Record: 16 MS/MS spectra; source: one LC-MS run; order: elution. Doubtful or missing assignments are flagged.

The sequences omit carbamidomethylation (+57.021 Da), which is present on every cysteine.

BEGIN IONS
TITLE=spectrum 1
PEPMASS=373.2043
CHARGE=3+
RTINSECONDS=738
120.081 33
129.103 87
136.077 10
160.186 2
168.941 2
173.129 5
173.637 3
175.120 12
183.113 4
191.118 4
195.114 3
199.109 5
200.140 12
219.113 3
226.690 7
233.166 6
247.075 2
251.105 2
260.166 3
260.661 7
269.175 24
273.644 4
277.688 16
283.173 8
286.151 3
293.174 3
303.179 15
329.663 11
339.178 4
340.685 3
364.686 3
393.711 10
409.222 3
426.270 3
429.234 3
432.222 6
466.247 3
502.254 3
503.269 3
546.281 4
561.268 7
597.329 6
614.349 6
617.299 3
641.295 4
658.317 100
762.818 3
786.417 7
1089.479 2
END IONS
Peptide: IFAKPEEQR
Probability correct: 0.99
Competing matches: none in contention
Cleavages seen: 7 of 8 | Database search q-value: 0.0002 | From protein: Nucleolar GTP-binding protein 2 (GNL2, Q13823) | Species: Homo sapiens | Measured neutral mass: 1116.591 Da | Order not shown by the fragments: I1-F2
Fragment matches: {"y5": 658.317, "F immonium": 120.081, "y2": 303.179, "y1": 175.120, "AK internal": 200.140, "y5^2": 329.663, "y6^2": 393.711, "y6": 786.417, "y4": 561.268, "y3": 432.222, "a2": 233.166, "FA-28 internal": 191.118, "y5-17": 641.295, "y2-17": 286.151, "y7^2": 429.234, "FA internal": 219.113}

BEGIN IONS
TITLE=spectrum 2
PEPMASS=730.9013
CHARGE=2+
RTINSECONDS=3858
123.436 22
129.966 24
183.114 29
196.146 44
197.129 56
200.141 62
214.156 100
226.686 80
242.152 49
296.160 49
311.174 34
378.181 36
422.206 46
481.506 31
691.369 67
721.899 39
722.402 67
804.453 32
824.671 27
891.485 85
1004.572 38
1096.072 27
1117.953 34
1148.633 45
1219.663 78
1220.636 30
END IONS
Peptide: QLAGSLSLSETQVK
Probability correct: 0.90
Competing matches: none in contention
Cleavages seen: 6 of 13 | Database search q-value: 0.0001 | From protein: Homeobox protein EMX1 (EMX1, Q04741) | Species: Homo sapiens | Measured neutral mass: 1459.788 Da | Order not shown by the fragments: Q1-L2, G4-S5, S9-K14
Fragment matches: {"a2": 214.156, "y8": 891.485, "y12": 1219.663, "parent-17^2": 722.402, "y6": 691.369, "b3-17": 296.160, "b2": 242.152, "y11": 1148.633, "parent-18^2": 721.899, "y9": 1004.572, "y7": 804.453}

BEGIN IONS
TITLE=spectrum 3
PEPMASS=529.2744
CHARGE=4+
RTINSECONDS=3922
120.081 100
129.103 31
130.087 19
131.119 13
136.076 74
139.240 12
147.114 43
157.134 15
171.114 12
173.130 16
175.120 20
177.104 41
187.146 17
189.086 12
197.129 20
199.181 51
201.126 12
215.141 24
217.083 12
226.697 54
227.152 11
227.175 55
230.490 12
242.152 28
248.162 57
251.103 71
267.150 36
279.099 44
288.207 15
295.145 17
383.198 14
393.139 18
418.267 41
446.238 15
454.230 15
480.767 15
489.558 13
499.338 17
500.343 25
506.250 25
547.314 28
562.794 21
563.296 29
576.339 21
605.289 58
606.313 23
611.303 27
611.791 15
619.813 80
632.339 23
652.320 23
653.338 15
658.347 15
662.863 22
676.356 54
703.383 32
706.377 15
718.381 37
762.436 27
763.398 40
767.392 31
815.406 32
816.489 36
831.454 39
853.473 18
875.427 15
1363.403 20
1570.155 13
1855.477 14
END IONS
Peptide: DYIQKHPELNISEEGITK
Probability correct: 0.99
Competing matches: none in contention
Cleavages seen: 10 of 17 | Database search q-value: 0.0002 | From protein: Nucleolar transcription factor 1 (UBTF, P17480) | Species: Homo sapiens | Measured neutral mass: 2113.068 Da | Order not shown by the fragments: D1-Y2, I3-E8, G15-I16
Fragment matches: {"b10^2": 619.813, "Y immonium": 136.076, "a2": 251.103, "y2": 248.162, "y6": 676.356, "b2": 279.099, "y1": 147.114, "y4": 418.267, "y7": 763.398, "b6-18": 767.392, "y1-18": 129.103, "b9^2 13C": 563.296, "y5": 547.314, "b10-17^2": 611.303, "b8^2": 506.250, "b9^2": 562.794, "y1-17": 130.087, "y6-18": 658.347, "PELN internal": 454.230, "y4-17^2": 201.126}

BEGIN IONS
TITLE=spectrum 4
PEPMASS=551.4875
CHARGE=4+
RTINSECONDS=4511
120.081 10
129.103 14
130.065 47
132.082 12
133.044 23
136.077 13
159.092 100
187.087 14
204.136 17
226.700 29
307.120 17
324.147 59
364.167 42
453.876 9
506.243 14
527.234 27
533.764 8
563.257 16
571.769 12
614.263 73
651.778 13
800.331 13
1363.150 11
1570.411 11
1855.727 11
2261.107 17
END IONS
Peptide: WHTGERPFMCTWSYCGK
Probability correct: 0.99
Competing matches: none in contention
Cleavages seen: 9 of 16 | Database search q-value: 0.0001 | From protein: Transcription factor Sp1 (SP1, P08047) | Species: Homo sapiens | Measured neutral mass: 2201.921 Da | Order not shown by the fragments: W1-H2, T3-F8, G16-K17
Fragment matches: {"W immonium": 159.092, "y5": 614.263, "b2": 324.147, "y3": 364.167, "y4": 527.234, "C(cam) immonium": 133.044, "y2": 204.136, "b9-17^2": 563.257, "b8^2": 506.243, "y1-18": 129.103, "Y immonium": 136.077, "y6": 800.331, "b10^2": 651.778, "b9^2": 571.769, "F immonium": 120.081}

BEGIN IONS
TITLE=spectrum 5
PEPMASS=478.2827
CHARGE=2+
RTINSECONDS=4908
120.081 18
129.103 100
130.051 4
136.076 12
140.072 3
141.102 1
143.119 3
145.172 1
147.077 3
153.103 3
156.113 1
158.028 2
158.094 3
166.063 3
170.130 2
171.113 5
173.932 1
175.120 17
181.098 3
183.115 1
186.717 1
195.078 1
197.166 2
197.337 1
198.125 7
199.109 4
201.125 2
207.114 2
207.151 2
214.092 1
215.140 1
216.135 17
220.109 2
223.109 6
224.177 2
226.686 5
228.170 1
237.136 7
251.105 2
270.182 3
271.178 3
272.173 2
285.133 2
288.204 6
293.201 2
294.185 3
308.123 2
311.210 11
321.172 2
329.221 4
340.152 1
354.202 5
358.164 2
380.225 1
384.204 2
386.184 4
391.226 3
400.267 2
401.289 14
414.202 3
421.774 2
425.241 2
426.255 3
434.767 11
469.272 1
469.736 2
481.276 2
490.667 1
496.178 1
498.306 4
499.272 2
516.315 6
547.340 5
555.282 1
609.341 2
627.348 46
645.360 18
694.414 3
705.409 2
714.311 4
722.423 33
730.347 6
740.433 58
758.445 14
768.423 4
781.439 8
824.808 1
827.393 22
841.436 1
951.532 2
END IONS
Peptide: SKLGTQPPK
Probability correct: 0.40
Competing matches: KSLGTQPPK (0.30)
Two adjacent residues could be the other way round.
Measured neutral mass: 954.551 Da
Fragment matches for the first candidate: {"y1-18": 129.103, "y7": 740.433, "y6": 627.348, "y7-18": 722.423, "b2": 216.135, "y8^2": 434.767, "b3-18": 311.210, "b2-18": 198.125, "b2-17": 199.109, "b3": 329.221, "y8-17^2": 426.255, "y6-18": 609.341}

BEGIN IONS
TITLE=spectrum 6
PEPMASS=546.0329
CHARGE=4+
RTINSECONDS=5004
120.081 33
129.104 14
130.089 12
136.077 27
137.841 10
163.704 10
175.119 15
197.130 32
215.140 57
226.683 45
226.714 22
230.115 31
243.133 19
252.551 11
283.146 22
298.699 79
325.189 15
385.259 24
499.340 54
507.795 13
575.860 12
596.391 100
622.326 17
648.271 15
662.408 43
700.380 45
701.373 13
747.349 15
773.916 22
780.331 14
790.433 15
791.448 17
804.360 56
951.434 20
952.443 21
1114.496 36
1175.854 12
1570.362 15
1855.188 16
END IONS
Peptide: ELTQYFGVNDRFDPPVKR
Probability correct: 0.90
Competing matches: none in contention
Cleavages seen: 8 of 17 | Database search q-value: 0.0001 | From protein: Protein FAM204A (FAM204A, Q9H8W3) | Species: Homo sapiens | Measured neutral mass: 2180.102 Da | Order not shown by the fragments: E1-L2, T3-Y5, G7-V8, N9-D10, R11-D13, P15-K17
Fragment matches: {"y5": 596.391, "y5^2": 298.699, "a2": 215.140, "y4": 499.340, "y12^2": 700.380, "F immonium": 120.081, "PV internal": 197.130, "TQ internal": 230.115, "Y immonium": 136.077, "y3-17": 385.259, "y13^2": 773.916, "b2": 243.133, "y10^2": 622.326, "y1": 175.119, "y8^2": 507.795}

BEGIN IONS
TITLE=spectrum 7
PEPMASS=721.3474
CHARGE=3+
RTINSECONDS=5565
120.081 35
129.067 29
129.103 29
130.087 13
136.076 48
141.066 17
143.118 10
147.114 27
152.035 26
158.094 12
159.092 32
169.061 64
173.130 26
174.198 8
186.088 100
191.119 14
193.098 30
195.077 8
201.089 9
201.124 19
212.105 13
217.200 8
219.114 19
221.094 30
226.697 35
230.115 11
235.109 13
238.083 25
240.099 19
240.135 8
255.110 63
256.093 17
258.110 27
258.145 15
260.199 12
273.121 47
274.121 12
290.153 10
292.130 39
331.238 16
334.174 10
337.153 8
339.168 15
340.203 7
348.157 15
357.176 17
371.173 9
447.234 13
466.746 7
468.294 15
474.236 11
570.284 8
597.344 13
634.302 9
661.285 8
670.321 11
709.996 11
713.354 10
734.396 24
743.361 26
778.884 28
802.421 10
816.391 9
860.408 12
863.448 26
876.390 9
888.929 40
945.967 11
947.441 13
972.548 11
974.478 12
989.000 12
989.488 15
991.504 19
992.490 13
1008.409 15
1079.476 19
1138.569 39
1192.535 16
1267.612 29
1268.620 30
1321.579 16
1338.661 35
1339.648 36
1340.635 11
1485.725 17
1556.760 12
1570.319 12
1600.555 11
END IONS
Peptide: GQSLGYAFAEFQEHEHALK
Probability correct: 0.99
Competing matches: none in contention
Cleavages seen: 17 of 18 | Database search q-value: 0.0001 | From protein: RNA-binding protein 28 (RBM28, Q9NW13) | Species: Homo sapiens | Measured neutral mass: 2161.020 Da | Order not shown by the fragments: G1-Q2
Fragment matches: {"b2": 186.088, "b2-17": 169.061, "b3-18": 255.110, "Y immonium": 136.076, "b3": 273.121, "y15^2": 888.929, "y9": 1138.569, "GYA internal": 292.130, "y11": 1338.661, "F immonium": 120.081, "GY internal": 221.094, "GY-28 internal": 193.098, "y10 13C": 1268.620, "y1-18": 129.103, "y10": 1267.612, "y13^2": 778.884, "y1": 147.114, "y12^2": 743.361, "y7": 863.448, "SL-28 internal": 173.130, "y6": 734.396, "y8": 991.504, "AF internal": 219.114, "SL internal": 201.124, "b3-17": 256.093, "y12": 1485.725, "y3": 331.238, "SLG internal": 258.145, "y4": 468.294, "FAE internal": 348.157, "AF-28 internal": 191.119, "y5": 597.344, "YA internal": 235.109, "y1-17": 130.087, "y17^2": 989.000, "y13": 1556.760, "a2": 158.094, "y8-17": 974.478, "y14^2": 860.408, "y2": 260.199, "AFA internal": 290.153, "y10^2": 634.302, "AE internal": 201.089, "SLG-18 internal": 240.135}
Further peaks fit a co-eluting peptide: QEVPSWLENMAYEHHYK, 3+, precursor 721.00. Ions: b2 258.110, b3 357.176, y7 947.441, y9 1192.535, y10 1321.579

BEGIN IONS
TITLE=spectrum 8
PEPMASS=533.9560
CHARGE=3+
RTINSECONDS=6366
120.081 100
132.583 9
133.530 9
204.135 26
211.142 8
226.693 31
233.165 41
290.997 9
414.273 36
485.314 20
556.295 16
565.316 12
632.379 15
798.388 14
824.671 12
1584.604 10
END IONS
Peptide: FLLDHGDVAFAPLGK
Probability correct: 0.90
Competing matches: none in contention
Cleavages seen: 6 of 14 | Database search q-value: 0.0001 | From protein: TATA box-binding protein-associated factor RNA polymerase I subunit C (TAF1C, Q15572) | Species: Homo sapiens | Measured neutral mass: 1598.846 Da | Order not shown by the fragments: F1-D4, H5-D7, V8-A9, P12-L13, G14-K15
Fragment matches: {"F immonium": 120.081, "a2": 233.165, "y4": 414.273, "y2": 204.135, "y5": 485.314, "y11^2": 556.295, "y6": 632.379, "b7": 798.388}

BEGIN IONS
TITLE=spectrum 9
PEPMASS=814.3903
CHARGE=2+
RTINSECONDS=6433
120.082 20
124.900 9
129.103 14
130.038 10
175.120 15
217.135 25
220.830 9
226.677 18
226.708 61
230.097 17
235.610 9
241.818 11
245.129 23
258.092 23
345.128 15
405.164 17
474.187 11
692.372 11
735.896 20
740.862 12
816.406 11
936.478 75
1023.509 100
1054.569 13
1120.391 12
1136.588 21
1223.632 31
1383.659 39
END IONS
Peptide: FPCSISPFSIESTR
Probability correct: 0.99
Competing matches: none in contention
Cleavages seen: 7 of 13 | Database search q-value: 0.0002 | From protein: Krueppel-like factor 12 (KLF12, Q9Y4X4) | Species: Homo sapiens | Measured neutral mass: 1626.766 Da | Order not shown by the fragments: P7-T13
Fragment matches: {"y9": 1023.509, "y8": 936.478, "y12": 1383.659, "y11": 1223.632, "a2": 217.135, "b2": 245.129, "PC internal": 258.092, "y10": 1136.588, "F immonium": 120.082, "PC-28 internal": 230.097, "b3": 405.164, "y1": 175.120, "y13^2": 740.862, "b4-18": 474.187}

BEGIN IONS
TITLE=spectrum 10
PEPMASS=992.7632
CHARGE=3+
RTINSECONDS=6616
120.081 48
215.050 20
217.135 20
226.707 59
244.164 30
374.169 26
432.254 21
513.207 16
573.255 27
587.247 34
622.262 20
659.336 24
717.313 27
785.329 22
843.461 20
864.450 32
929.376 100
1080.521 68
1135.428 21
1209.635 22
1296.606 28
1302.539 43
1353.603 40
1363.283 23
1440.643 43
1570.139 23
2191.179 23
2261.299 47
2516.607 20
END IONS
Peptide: ACAEREPDPFEFSSGSESEGDIFTSPK
Probability correct: 0.90
Competing matches: none in contention
Cleavages seen: 10 of 26 | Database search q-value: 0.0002 | From protein: Transcription initiation factor TFIID subunit 3 (TAF3, Q5VWG9) | Species: Homo sapiens | Measured neutral mass: 2975.268 Da | Order not shown by the fragments: A1-D8, P9-F10, F12-S13, S16-E17, S18-E19, G20-F23, T24-S25, P26-K27
Fragment matches: {"b8": 929.376, "y10": 1080.521, "F immonium": 120.081, "y14": 1440.643, "b11": 1302.539, "y13": 1353.603, "b10^2": 587.247, "y8": 864.450, "y2": 244.164, "y12": 1296.606, "PFE internal": 374.169, "y4": 432.254}

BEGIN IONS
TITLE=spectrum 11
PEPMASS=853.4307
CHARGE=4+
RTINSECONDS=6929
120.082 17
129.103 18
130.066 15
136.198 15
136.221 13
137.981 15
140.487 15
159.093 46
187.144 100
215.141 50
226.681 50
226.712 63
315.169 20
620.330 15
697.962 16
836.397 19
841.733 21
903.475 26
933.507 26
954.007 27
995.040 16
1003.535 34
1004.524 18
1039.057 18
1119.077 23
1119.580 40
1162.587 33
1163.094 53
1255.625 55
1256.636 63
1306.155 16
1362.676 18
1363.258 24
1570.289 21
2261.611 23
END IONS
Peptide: TILCNSLVWSCAVTGRPGLTYQEALESEKK
Probability correct: 0.90
Competing matches: none in contention
Cleavages seen: 10 of 29 | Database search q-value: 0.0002 | From protein: Bromodomain adjacent to zinc finger domain protein 1A (BAZ1A, Q9NRL2) | Species: Homo sapiens | Measured neutral mass: 3409.694 Da | Order not shown by the fragments: T1-I2, L3-V8, G15-Q22, E23-L25, E26-K30
Fragment matches: {"a2": 187.144, "y22^2": 1255.625, "y21^2 13C": 1163.094, "b2": 215.141, "W immonium": 159.093, "y20^2 13C": 1119.580, "y18^2": 1003.535, "y21^2": 1162.587, "y17^2": 954.007, "y8": 933.507, "y16^2": 903.475, "y20^2": 1119.077, "NSL internal": 315.169, "y19^2": 1039.057, "y1-18": 129.103, "y18-17^2": 995.040, "y5": 620.330}

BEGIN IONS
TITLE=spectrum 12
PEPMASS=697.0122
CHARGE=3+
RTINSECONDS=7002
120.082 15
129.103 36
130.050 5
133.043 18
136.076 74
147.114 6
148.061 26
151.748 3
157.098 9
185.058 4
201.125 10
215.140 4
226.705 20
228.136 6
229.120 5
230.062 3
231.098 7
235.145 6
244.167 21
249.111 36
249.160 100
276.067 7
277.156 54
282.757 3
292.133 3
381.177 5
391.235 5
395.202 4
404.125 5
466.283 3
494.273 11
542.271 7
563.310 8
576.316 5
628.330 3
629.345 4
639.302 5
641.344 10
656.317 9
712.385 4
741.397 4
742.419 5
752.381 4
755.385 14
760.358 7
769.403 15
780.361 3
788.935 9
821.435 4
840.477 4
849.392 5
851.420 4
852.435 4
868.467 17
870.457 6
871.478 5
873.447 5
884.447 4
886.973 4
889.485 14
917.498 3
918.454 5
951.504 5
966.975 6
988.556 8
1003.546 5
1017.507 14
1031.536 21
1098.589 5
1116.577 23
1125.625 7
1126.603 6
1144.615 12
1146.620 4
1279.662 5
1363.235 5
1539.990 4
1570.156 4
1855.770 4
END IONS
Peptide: GVCDQSFGIHVAELANFPK
Probability correct: 0.90
Competing matches: none in contention
Cleavages seen: 8 of 18 | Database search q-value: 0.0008 | From protein: DNA mismatch repair protein Msh2 (MSH2, P43246) | Species: Homo sapiens | Measured neutral mass: 2088.015 Da | Order not shown by the fragments: G1-V2, C3-I9, A12-L14, A15-N16
Fragment matches: {"a2": 129.103, "y2": 244.167, "C(cam) immonium": 133.043, "F immonium": 120.082, "y8": 889.485, "b2": 157.098, "y9": 988.556, "y10^2": 563.310, "y1": 147.114, "y17^2": 966.975, "y8-18": 871.478, "y3": 391.235, "y5": 576.316}

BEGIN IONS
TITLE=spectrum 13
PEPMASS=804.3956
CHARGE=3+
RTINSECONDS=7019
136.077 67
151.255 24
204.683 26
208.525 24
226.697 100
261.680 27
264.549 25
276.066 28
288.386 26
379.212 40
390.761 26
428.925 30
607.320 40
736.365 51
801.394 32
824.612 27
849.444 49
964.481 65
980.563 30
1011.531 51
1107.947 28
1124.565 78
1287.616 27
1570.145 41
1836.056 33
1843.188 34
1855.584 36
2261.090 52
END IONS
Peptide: LAHTYQSPLLYCDLEVEGFR
Probability correct: 0.90
Competing matches: none in contention
Cleavages seen: 7 of 19 | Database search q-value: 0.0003 | From protein: Centromere protein M (CENPM, Q9NSP4) | Species: Homo sapiens | Measured neutral mass: 2410.165 Da | Order not shown by the fragments: L1-S7, P8-L9, L10-C12, V16-E17, G18-R20
Fragment matches: {"Y immonium": 136.077, "y8": 964.481, "y6": 736.365, "b9": 1011.531, "y7": 849.444, "y3": 379.212, "y5": 607.320, "b7": 801.394}

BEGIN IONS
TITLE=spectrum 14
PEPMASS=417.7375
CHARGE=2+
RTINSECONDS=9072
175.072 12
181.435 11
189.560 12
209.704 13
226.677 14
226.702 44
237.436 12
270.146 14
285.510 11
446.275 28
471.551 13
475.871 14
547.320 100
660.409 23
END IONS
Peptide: SSLLSATR
Probability correct: 0.90
Competing matches: none in contention
Cleavages seen: 2 of 7 | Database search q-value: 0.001 | From protein: EF-hand calcium-binding domain-containing protein 7 (EFCAB7, A8K855) | Species: Homo sapiens | Measured neutral mass: 833.460 Da | Order not shown by the fragments: L4-R8
Fragment matches: {"y5": 547.320, "y6": 660.409, "b3-18": 270.146, "b2": 175.072}

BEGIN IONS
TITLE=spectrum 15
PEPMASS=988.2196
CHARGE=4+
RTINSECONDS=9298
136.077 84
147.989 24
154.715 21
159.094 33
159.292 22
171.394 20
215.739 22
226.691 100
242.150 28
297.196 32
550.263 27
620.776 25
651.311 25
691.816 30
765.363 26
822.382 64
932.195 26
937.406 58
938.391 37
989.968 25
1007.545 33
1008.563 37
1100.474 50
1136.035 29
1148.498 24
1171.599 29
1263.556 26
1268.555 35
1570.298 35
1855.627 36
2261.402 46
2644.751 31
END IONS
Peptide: LQAEWHDSDWILSVPAKLPEIEEYYDGNTSSNSR
Probability correct: 0.60
Competing matches: none in contention
Measured neutral mass: 3948.849 Da
Fragment matches: {"Y immonium": 136.077, "y8": 822.382, "y9": 937.406, "y10": 1100.474, "b10": 1268.555, "W immonium": 159.094, "PAK internal": 297.196, "b2": 242.150, "y5": 550.263, "y11": 1263.556, "b6": 765.363, "y6": 651.311}

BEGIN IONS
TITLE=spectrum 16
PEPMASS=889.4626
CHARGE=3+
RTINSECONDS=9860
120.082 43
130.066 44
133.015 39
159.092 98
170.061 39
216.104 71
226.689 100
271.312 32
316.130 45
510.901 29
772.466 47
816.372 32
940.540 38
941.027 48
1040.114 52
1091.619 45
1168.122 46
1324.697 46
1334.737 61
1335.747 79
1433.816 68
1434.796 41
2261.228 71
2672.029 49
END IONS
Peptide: WEEGSPTPVLHVGWATFLVQSLGR
Probability correct: 0.90
Competing matches: none in contention
Cleavages seen: 6 of 23 | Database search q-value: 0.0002 | From protein: Menin (MEN1, O00255) | Species: Homo sapiens | Measured neutral mass: 2665.366 Da | Order not shown by the fragments: W1-E2, E3-T7, P8-H11, G13-W14, A15-F17, L18-R24
Fragment matches: {"W immonium": 159.092, "y12 13C": 1335.747, "y13": 1433.816, "y12": 1334.737, "y7": 772.466, "y10": 1091.619, "b2": 316.130, "F immonium": 120.082, "y17^2": 940.540}

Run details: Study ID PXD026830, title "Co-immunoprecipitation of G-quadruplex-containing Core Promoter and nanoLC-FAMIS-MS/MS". In terms of species, the sample is from Homo sapiens. The study asks how G-quadruplex structures in core promoter DNA influence transcription by identifying nuclear proteins that bind a biotin-labeled G4-forming core promoter DNA. Pull-downs with HEK293T nuclear extract were done with or without the G4-stabilizing ligand TMPyP4 (20 µM). The sample: strain: HEK293T; material: nuclear extract; extract: pull-down with biotinylated G4-containing core promoter DNA; treatment: vehicle (DMSO). Proteolysis: trypsin. Mass spectrometer Orbitrap Exploris 480, fragmentation HCD.